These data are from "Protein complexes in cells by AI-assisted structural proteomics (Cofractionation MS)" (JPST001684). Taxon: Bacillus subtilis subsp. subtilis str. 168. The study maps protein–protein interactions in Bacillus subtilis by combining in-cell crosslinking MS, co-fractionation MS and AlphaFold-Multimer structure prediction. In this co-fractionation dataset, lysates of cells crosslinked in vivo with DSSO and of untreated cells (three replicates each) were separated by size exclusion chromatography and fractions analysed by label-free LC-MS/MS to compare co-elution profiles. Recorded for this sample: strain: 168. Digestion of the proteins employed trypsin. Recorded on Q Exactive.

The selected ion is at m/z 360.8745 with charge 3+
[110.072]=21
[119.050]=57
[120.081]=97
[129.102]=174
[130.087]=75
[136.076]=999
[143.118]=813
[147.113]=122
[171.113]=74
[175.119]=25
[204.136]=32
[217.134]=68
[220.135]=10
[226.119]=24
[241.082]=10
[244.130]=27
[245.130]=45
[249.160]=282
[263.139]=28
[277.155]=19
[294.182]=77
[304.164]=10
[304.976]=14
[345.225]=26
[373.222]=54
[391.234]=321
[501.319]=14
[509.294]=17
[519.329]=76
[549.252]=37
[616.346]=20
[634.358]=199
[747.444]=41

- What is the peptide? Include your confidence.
  GLYIDKPFK
Certainty: 99%
Also possible: nothing close

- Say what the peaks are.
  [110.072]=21 [?]
[119.050]=57 [?]
[120.081]=97 [imm(F)]
[129.102]=174 [y1-H2O]
[130.087]=75 [y1-NH3]
[136.076]=999 [imm(Y)]
[143.118]=813 [a2]
[147.113]=122 [y1]
[171.113]=74 [b2]
[175.119]=25 [?]
[204.136]=32 [?]
[217.134]=68 [int. PF-CO]
[220.135]=10 [?]
[226.119]=24 [?]
[241.082]=10 [?]
[244.130]=27 [int. DK]
[245.130]=45 [int. PF]
[249.160]=282 [?]
[263.139]=28 [?]
[277.155]=19 [y2-NH3]
[294.182]=77 [y2]
[304.164]=10 [?]
[304.976]=14 [?]
[345.225]=26 [?]
[373.222]=54 [y3-H2O]
[391.234]=321 [y3]
[501.319]=14 [y4-H2O]
[509.294]=17 [?]
[519.329]=76 [y4]
[549.252]=37 [?]
[616.346]=20 [y5-H2O]
[634.358]=199 [y5]
[747.444]=41 [y6]

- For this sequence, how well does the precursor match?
  From the calculated m/z, 360.8745, an error of +0.1 ppm follows.